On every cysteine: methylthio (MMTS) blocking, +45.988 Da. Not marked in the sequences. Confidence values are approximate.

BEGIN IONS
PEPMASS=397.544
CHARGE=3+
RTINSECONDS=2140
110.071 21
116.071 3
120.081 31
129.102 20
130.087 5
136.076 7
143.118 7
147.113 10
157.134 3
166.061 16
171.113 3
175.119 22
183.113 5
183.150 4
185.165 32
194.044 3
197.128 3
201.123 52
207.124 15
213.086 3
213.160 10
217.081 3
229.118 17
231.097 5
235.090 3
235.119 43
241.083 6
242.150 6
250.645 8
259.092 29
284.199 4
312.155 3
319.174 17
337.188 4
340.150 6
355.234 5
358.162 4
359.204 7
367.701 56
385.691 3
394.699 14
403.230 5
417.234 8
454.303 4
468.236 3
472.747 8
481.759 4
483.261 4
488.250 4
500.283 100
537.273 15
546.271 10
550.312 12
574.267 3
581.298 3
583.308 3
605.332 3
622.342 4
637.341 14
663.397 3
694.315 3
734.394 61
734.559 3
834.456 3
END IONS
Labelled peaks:
110.07	imm. H
175.12	y1
197.13	VP internal
201.12	a2
207.12	PH-CO internal
229.12	b2
231.10	EE-CO internal
235.12	PH internal
241.08	EE-H2O internal
250.65	y4²⁺
259.09	EE internal
319.17	y5²⁺
340.15	b3-H2O
358.16	b3
367.70	y6²⁺
385.69	b7-H2O²⁺
394.70	b7²⁺
403.23	y3
417.23	y7²⁺
472.75	y8-H2O²⁺
481.76	y8²⁺
483.26	y4-NH3
500.28	y4
537.27	y9-H2O²⁺
637.34	y5
734.39	y6
Peptide call: VEEVPHPLDR, 0.99
Formula: C52H83N15O17
Calculated monoisotopic mass: 1189.6091 Da
Explained intensity: 68%
Bond coverage: 7 of 9
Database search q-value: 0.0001
Protein match: Poly [ADP-ribose] polymerase (Parp3, A0A8I5ZLL0)
Location: 301-310
Species: Rattus norvegicus
Residues the ladder does not order: V1-E2, L8-D9

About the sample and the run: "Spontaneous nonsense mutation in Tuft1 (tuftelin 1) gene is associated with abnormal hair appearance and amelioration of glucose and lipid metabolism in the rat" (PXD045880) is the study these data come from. In terms of species, the sample is from Rattus norvegicus. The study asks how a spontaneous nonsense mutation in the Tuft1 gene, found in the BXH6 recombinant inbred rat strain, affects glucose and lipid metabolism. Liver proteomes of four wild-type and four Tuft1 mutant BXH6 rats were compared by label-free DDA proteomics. Sample conditions: strain: BXH6 recombinant inbred; material: liver; genotype: wild type. Digestion of the proteins employed trypsin. Which instrument and fragmentation? Orbitrap Exploris 480 and HCD.